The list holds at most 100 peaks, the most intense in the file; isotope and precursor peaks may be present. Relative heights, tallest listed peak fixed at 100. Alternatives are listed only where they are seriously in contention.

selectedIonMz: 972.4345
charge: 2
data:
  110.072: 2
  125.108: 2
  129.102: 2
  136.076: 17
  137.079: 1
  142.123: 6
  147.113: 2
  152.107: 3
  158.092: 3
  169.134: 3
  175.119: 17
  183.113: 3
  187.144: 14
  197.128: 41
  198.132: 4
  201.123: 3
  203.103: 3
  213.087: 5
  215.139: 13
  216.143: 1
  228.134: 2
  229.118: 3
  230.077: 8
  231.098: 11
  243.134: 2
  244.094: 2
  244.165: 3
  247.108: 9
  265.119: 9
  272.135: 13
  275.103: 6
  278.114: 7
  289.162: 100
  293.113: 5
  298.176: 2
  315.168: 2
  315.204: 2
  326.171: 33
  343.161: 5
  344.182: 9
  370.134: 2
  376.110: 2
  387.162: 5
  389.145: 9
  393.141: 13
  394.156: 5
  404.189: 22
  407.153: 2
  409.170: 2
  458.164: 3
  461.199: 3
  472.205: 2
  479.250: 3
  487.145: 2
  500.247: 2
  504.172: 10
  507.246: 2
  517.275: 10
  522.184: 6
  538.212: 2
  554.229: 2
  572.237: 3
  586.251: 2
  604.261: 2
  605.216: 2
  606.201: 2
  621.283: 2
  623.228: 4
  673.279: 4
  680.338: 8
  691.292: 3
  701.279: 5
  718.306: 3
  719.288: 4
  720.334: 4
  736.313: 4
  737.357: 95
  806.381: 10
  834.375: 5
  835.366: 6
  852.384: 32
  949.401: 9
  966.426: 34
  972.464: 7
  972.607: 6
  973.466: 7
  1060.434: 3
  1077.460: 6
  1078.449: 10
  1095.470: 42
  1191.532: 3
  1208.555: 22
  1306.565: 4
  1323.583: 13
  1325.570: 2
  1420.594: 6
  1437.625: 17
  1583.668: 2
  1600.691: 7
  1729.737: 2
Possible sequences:
  LTEYNDIENN(deam)GYIDNR | confident
Molecular formula: C82H122N22O33; Monoisotopic mass: 1942.8545 Da; Error: -0.0 ppm; Bonds covered: 14 of 15; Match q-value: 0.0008
Peak annotations: Imm-Y at 136.076, Imm-Y M+1 at 137.079, y1-NH3 at 158.092, y1 at 175.119, a2 at 187.144, b2-H2O at 197.128, b2-H2O M+1 at 198.132, DI-CO internal at 201.123, TE-CO internal at 203.103, TE-H2O internal at 213.087, b2 at 215.139, b2 M+1 at 216.143, DI internal at 229.118, ND internal at 230.077, TE internal at 231.098, IE internal at 243.134, EN internal at 244.094, EY-CO internal at 265.119, y2-NH3 at 272.135, EY-H2O internal at 275.103, YN internal at 278.114, y2 at 289.162, EY internal at 293.113, b3-H2O at 326.171, NDI internal at 343.161, b3 at 344.182, y3-NH3 at 387.162, EYN-H2O internal at 389.145, YND internal at 393.141, y3 at 404.189, EYN internal at 407.153, NDIE internal at 472.205, a4 at 479.250, y4-NH3 at 500.247, b4 at 507.246, y4 at 517.275, EYND internal at 522.184, b5-NH3 at 604.261, b5 at 621.283, y5 at 680.338, b6-H2O at 718.306, b6-NH3 at 719.288, y6-NH3 at 720.334, b6 at 736.313, y6 at 737.357, y7-H2O at 834.375, y7-NH3 at 835.366, y7 at 852.384, y8-NH3 at 949.401, y8 at 966.426, y9-H2O at 1077.460, y9-NH3 at 1078.449, y9 at 1095.470, y10-NH3 at 1191.532, y10 at 1208.555, y11-NH3 at 1306.565, y11 at 1323.583, y12-NH3 at 1420.594, y12 at 1437.625, y13-NH3 at 1583.668, y13 at 1600.691, y14 at 1729.737

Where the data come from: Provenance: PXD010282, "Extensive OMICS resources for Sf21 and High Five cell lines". The study's record names Spodoptera frugiperda and Trichoplusia ni. Sample details: strain: Sf21; material: cells; extract: tryptic peptides, high pH reversed-phase prefractionated; method: MaxQuant Andromeda peak list, HCD FTMS. Cleaved with trypsin. Charge deconvolution was applied to those fragments whose charge was readable.